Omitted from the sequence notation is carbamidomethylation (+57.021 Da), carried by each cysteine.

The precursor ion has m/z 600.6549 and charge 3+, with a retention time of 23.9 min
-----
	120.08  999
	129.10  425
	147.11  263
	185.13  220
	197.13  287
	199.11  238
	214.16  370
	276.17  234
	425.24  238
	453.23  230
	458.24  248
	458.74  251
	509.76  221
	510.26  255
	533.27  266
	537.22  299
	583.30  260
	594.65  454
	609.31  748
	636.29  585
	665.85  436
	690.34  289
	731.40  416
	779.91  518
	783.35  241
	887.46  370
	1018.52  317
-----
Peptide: QIDLIEDGGKVVQETR
Match confidence: 0.90
Modifications: none; Theoretical neutral mass: 1798.9425 Da; Precursor mass error: +0.2 ppm; Explained intensity: 38%; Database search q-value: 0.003; Order not fixed by the main ion series: Q1-I2, D3-L4, E6-K10, Q13-E14, T15-R16
Fragment assignments: {"276.17": "y2+", "533.27": "y4+", "731.40": "y6+", "609.31": "y11++", "665.85": "y12++", "779.91": "y14++", "453.23": "b4-NH3+", "214.16": "a2+", "594.65": "parent-H2O+++"}

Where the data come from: Peptides were produced with trypsin as the protease. The mass spectrometer used for acquisition was Orbitrap Astral.